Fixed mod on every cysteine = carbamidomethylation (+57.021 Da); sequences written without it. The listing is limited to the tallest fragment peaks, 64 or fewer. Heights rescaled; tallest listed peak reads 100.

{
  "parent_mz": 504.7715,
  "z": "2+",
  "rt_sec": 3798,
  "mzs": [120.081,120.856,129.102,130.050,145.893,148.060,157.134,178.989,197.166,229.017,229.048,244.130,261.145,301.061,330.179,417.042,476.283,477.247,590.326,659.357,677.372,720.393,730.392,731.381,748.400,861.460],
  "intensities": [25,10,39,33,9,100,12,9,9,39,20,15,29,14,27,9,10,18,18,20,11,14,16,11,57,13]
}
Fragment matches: [(148.060, "y1"), (261.145, "y2"), (477.247, "b4"), (590.326, "b5"), (748.400, "b7"), (130.050, "y1-H2O"), (659.357, "b6-H2O"), (330.179, "b6-H2O(2+)"), (730.392, "b7-H2O"), (731.381, "b7-NH3"), (120.081, "imm F")]
Possible peptides: {"KSFNLSALE": "99%"}
Mods: none
Matched intensity: 61%
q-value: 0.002
From protein: Acylamino-acid-releasing enzyme (APEH, P13798)
Position in protein: 131-139
Taxon: Homo sapiens
Neutral mass: 1007.528 Da

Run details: Derived from Homo sapiens. Sample details: material: frontal cortex; clinical group: Alzheimer's disease. Proteins were cut into peptides with Lys-N. Data were collected with HCD fragmentation on Orbitrap Eclipse.